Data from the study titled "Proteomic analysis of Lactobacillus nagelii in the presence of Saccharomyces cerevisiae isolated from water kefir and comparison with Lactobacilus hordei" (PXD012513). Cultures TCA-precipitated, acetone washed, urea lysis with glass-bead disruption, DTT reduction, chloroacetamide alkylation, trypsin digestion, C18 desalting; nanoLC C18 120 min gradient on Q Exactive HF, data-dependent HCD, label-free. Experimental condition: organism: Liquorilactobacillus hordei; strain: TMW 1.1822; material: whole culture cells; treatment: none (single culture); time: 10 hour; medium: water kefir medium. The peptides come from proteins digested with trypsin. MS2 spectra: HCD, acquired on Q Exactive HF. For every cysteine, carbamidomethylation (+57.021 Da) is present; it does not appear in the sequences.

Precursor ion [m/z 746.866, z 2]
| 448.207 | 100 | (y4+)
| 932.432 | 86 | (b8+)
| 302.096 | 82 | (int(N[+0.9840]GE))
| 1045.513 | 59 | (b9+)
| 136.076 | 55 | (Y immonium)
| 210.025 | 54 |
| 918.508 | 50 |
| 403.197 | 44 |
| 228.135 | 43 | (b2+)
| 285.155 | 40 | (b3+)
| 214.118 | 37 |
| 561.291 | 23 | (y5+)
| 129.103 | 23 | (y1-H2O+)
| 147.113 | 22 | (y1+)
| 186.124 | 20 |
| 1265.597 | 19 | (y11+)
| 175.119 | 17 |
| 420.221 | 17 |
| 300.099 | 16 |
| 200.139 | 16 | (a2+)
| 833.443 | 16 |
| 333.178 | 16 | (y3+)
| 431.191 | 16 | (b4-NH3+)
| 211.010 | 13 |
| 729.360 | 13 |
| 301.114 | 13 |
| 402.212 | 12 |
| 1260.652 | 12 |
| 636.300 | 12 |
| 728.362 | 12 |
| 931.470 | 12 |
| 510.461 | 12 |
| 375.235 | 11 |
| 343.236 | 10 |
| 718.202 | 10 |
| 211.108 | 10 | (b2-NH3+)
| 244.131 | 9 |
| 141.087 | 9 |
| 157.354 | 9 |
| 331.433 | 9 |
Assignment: LNGYINEQIN[+0.9840]GEK
Probability correct: 99%
Close rivals: none in contention
Mods: deamidation on N10
Chemical formula: C64H101N17O24
Calculated mass: 1491.7205 Da
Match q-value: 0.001
Precursor neutral mass: 1491.717 Da
Residues whose order the peaks leave open: L1-N2, Y4-Q8, G11-E12